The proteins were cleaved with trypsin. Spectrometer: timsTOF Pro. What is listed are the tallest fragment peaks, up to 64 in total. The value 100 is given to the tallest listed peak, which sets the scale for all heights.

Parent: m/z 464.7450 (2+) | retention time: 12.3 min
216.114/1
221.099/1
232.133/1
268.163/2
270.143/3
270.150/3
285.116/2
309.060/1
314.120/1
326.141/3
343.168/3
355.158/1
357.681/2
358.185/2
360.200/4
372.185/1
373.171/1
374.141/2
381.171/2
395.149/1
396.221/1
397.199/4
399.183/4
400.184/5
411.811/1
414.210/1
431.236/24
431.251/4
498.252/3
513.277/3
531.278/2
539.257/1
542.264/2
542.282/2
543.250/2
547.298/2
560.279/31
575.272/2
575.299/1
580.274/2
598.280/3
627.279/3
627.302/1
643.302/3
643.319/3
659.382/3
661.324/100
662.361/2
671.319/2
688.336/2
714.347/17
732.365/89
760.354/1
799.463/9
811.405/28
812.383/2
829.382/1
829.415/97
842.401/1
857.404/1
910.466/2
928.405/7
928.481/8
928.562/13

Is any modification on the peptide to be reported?
Modifications to report: none.

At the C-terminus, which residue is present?
The residue is arginine (R).

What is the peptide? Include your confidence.
1. VPATEAQGR (confident, 98%)

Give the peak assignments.
268.163	b3
270.143	PAT internal
343.168	y3-NH3
357.681	y7-H2O 2+
360.200	y3
373.171	ATEA internal
414.210	y4-NH3
431.236	y4
498.252	b5
542.264	y5-H2O
543.250	y5-NH3
560.279	y5
598.280	PATEAQ internal
643.319	y6-H2O
661.324	y6
714.347	y7-H2O
732.365	y7
811.405	y8-H2O
812.383	y8-NH3
829.415	y8
928.481	prec

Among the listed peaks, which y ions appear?
y3, y4, y5, y6, y7 and y8.

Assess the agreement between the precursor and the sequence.
A theoretical m/z of 464.7460 puts the error at -2.1 ppm.